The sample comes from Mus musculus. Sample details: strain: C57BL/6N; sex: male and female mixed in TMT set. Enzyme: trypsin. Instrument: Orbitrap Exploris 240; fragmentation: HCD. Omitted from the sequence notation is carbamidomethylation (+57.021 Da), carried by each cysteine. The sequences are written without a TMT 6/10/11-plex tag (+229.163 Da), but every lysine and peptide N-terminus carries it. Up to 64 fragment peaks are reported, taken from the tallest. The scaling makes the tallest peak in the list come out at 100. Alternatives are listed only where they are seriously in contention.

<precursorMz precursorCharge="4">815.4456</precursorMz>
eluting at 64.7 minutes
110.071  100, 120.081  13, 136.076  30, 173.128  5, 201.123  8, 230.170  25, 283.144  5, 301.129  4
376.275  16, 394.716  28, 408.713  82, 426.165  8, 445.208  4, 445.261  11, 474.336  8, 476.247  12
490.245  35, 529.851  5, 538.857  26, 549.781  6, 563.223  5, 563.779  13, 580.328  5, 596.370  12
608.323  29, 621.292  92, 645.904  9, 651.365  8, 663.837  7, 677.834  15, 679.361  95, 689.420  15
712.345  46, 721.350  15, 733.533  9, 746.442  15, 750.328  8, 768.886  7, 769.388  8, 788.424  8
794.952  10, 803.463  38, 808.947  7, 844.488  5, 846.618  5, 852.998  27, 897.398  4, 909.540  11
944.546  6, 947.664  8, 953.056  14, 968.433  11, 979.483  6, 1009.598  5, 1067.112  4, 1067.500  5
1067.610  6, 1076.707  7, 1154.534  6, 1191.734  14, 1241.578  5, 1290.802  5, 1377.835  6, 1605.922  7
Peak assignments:
110.071,Imm-H
120.081,Imm-F
136.076,Imm-Y
173.128,int. LS-CO
201.123,int. LS
230.170,whole tag
301.129,int. HY
376.275,y1
408.713,b5 2+
426.165,int. YFD
445.261,b2
474.336,y4 2+
490.245,b6 2+
529.851,y5-H2O 2+
538.857,y5 2+
563.223,int. HYFD
563.779,b7 2+
580.328,a3
596.370,y6 2+
608.323,b3
621.292,b8 2+
645.904,y7 2+
651.365,a4
677.834,b9 2+
679.361,b4
689.420,y8 2+
712.345,b10-H2O 2+
721.350,b10 2+
733.533,y2
746.442,y9 2+
768.886,b11-H2O 2+
769.388,b11-H2O 2+ iso1
794.952,y10-NH3 2+
803.463,y10 2+
844.488,y11-NH3 2+
846.618,y3
852.998,y11 2+
909.540,y12 2+
944.546,y13-NH3 2+
947.664,y4
953.056,y13 2+
979.483,b6
1009.598,y14 2+
1067.112,y15 2+
1067.610,y15 2+ iso1
1076.707,y5
1191.734,y6
1241.578,b8
1290.802,y7
1377.835,y8
1605.922,y10
Likeliest peptide: SQYAHYFDLSLVNNSVDETLKK - 99%
Mods: only the fixed ones | Precursor error: -0.2 ppm | Matched intensity: 90% | Bond coverage: 20 of 21 | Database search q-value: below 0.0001 | Source protein: 55 kDa erythrocyte membrane protein (Mpp1, P70290) | Protein positions: 424-445 | Taxon: Mus musculus | Observed mass: 3257.753 Da | Residues the ladder does not order: S1-Q2